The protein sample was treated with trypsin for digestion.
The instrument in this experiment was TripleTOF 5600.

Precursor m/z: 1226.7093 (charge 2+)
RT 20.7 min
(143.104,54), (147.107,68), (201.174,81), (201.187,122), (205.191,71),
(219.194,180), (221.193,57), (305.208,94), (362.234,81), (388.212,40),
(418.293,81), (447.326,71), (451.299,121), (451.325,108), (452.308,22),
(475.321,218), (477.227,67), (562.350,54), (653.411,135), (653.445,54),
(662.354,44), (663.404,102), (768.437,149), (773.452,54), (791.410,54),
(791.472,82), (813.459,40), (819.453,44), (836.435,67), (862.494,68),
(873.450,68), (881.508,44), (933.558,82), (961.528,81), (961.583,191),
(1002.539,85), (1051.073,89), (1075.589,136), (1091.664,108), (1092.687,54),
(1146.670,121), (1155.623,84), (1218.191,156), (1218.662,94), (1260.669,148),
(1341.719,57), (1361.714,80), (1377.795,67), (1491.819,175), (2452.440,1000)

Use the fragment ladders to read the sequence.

With a charge of 2+, the precursor at m/z 1226.7093 amounts to 2451.404 Da as a neutral molecule.

y ladder as read from the C-terminus, with water plus a proton (19.018) as the base:
y1 451.325: +432.307 = K(+304.21)
y3 653.411: +202.086 = possibly A + M, or T + T (order not shown)
y4 768.437: +115.026 = D
y5 881.508: +113.071 = L/I
y7 1091.664: +210.156 = possibly L/I + P (order not shown)
y 1377.795: +286.131 = an open gap
y 1491.819: +114.024 = N
MH+ minus the last y ion: 960.59 = an open gap

Start at 1.007 (a proton) and follow the b series from the N-terminus:
b1 362.234: +361.227 = G with the terminal +304.21
b2 475.321: +113.087 = L/I
b3 562.350: +87.029 = S
b4 663.404: +101.054 = T
b5 791.472: +128.068 = Q
b6 862.494: +71.022 = A
b8 1075.589: +213.095 = possibly N + V (order not shown)
b10 1260.669: +185.080 = possibly A + N, or G + Q (order not shown)
b11 1361.714: +101.045 = T

b 862.494 plus y 1491.819 differs from the neutral mass plus two protons by 99.11 = V

Together the steps give [iTRAQ8plex]-GLSTQAVN<gap 185.080>T<gap 210.156>LD<gap 202.086>K[iTRAQ8plex], with each open stretch written as its mass. I and L are not distinguished.

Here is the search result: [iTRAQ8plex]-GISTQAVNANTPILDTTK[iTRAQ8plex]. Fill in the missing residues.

185.080 Da is AN, whose residues add up to 185.080.
210.156 Da is PI, whose residues add up to 210.137.
202.086 Da is TT, whose residues add up to 202.095.
Total: 2451.379 Da calculated, 2451.404 Da from the precursor.

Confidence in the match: 99%
Fragment ions: b1 at 362.234, a2 at 447.326, y1 at 451.325, b2 at 475.321, b3 at 562.350, y3 at 653.411, b4 at 663.404, y4 at 768.437, b5-H2O at 773.452, b5 at 791.472, b6 at 862.494, y5 at 881.508, b8 at 1075.589, y7 at 1091.664, precursor-NH3²⁺ at 1218.191, b10 at 1260.669, b11 at 1361.714, y10 at 1377.795, y11 at 1491.819